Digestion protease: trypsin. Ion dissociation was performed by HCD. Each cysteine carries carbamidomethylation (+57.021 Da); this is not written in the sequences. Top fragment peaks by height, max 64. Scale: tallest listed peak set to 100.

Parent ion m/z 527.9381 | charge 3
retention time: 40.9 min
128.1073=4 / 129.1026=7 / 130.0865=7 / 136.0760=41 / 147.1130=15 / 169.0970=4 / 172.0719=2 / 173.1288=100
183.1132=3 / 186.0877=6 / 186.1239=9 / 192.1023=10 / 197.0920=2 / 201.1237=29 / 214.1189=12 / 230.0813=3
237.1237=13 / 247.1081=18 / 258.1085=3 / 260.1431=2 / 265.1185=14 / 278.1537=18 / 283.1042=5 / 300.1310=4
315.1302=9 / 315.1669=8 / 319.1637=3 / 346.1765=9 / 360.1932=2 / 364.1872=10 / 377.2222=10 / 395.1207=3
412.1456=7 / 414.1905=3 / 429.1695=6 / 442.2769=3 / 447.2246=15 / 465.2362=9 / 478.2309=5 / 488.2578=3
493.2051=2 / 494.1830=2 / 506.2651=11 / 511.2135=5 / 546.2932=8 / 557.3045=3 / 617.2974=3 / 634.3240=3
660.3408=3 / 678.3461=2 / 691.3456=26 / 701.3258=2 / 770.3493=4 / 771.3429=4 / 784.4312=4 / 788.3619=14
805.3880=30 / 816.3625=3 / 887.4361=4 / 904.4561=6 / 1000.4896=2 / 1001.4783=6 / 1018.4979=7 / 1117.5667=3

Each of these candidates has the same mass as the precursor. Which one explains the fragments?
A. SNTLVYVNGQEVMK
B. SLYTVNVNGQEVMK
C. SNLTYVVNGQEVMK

B

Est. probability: 99%
Ions assigned:
* 129.1026 = y1-H2O
* 130.0865 = y1-NH3
* 136.0760 = imm. Y
* 147.1130 = y1
* 172.0719 = int(NG)
* 173.1288 = a2
* 183.1132 = b2-H2O
* 186.0877 = int(GQ)
* 186.1239 = int(VN-CO)
* 201.1237 = b2
* 214.1189 = int(VN)
* 237.1237 = int(YT-CO)
* 247.1081 = int(YT-H2O)
* 258.1085 = int(QE)
* 260.1431 = y2-H2O
* 265.1185 = int(YT)
* 278.1537 = y2
* 300.1310 = int(NGQ)
* 315.1302 = int(GQE)
* 315.1669 = int(TVN)
* 346.1765 = y6++
* 360.1932 = y3-NH3
* 364.1872 = b3
* 377.2222 = y3
* 447.2246 = b4-H2O
* 465.2362 = b4
* 478.2309 = int(YTVN)
* 488.2578 = y4-H2O
* 506.2651 = y4
* 546.2932 = b5-H2O
* 617.2974 = y5-NH3
* 634.3240 = y5
* 660.3408 = b6-H2O
* 678.3461 = b6
* 691.3456 = y6
* 788.3619 = y7-NH3
* 805.3880 = y7
* 887.4361 = y8-NH3
* 904.4561 = y8
* 1000.4896 = y9-H2O
* 1001.4783 = y9-NH3
* 1018.4979 = y9
* 1117.5667 = y10